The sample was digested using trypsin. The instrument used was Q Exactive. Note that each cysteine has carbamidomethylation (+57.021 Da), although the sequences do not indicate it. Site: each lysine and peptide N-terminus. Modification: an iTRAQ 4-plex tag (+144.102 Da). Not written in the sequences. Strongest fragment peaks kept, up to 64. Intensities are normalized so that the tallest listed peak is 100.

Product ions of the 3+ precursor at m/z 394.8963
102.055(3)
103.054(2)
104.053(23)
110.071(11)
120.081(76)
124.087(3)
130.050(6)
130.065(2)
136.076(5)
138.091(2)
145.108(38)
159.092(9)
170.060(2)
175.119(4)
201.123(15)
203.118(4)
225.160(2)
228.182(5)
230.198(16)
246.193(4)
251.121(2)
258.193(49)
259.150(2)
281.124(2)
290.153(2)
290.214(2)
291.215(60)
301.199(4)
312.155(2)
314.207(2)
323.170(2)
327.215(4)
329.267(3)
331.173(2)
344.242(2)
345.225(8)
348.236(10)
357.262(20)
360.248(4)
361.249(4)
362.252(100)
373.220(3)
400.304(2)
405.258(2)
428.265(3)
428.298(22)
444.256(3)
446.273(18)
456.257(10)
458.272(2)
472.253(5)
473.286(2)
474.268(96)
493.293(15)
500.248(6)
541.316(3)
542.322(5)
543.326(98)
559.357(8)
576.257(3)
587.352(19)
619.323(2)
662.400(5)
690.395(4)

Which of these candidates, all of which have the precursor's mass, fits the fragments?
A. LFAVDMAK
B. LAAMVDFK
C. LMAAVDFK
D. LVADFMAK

LVADFMAK, labeled D. b and y ions with a match: 6 for A, 2 for B, 2 for C and 8 for D.

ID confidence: 0.99
Ions assigned: {"362.252": "y2", "543.326": "b4", "120.081": "imm. F", "291.215": "y1", "258.193": "b1", "145.108": "tag ion", "104.053": "imm. M", "428.298": "b3", "357.262": "b2", "230.198": "a1", "493.293": "y3", "345.225": "y2-NH3", "662.400": "a5", "690.395": "b5", "329.267": "a2", "344.242": "y2-H2O", "400.304": "a3"}